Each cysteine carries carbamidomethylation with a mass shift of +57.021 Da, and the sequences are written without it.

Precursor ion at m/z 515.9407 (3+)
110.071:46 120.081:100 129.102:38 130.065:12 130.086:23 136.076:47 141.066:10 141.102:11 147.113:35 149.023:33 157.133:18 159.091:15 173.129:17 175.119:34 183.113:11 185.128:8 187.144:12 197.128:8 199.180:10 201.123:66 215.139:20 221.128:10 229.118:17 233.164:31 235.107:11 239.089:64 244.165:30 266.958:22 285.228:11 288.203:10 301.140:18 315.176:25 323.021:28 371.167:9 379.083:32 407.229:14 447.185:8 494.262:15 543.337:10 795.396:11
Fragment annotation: y1 147.113, y3 407.229, y4 494.262, y1-H2O 129.102, y1-NH3 130.086, immonium H 110.071, immonium F 120.081, immonium Y 136.076
Best hit: NAIDFLQHISPYK - probable, 90%
Molecular formula: C72H108N18O20; Calculated mass: 1544.7987 Da; Precursor error: +1.0 ppm; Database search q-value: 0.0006; Residues whose order the peaks leave open: N1-I9, P11-Y12

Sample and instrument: The sample material stems from Schistosoma mansoni. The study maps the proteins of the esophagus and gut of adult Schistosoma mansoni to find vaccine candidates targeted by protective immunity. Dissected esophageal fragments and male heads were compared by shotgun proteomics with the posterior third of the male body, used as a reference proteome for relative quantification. Experimental condition: material: male head; time: adult, 45 days after mouse infection; sex: male. Digestion enzyme: trypsin.